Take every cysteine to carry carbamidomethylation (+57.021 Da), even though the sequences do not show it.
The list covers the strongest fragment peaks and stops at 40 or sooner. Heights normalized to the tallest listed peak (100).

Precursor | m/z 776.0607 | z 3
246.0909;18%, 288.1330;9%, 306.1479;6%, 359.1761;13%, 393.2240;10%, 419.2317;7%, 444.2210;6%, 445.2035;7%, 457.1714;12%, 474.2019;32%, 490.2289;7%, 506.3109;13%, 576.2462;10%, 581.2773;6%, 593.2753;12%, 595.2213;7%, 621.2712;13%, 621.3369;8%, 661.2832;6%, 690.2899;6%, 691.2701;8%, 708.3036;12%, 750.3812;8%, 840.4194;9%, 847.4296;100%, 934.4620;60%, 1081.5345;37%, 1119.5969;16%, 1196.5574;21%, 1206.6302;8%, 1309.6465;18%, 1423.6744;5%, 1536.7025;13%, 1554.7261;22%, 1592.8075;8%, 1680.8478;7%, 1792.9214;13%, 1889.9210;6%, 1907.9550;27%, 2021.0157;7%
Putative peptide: ASFIDLSSADLSPLSGALHGPDR - fairly confident
Mods: none
Mass error: +0.1 ppm
Intensity explained: 21%
Protein match: Lipopolysaccharide biosynthesis protein (CCNA_00667, A0A0H3C6B7)
Location: 2-24
Taxon: Caulobacter vibrioides
Peaks accounted for:
* 1907.9550 = y19
* 1119.5969 = y11
* 1792.9214 = y18
* 840.4194 = y17++
* 288.1330 = b3-H2O
* 1206.6302 = y12
* 1592.8075 = y16
* 419.2317 = b4
* 2021.0157 = y20
* 581.2773 = y5
* 306.1479 = b3
* 444.2210 = y4
* 1889.9210 = y19-H2O

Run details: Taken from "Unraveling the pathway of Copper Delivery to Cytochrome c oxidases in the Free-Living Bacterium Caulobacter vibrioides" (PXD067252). Sample organism: Caulobacter vibrioides NA1000. Recorded for this sample: strain: NA1000; material: whole cells. The digesting enzyme was trypsin. Spectrometer: timsTOF Pro.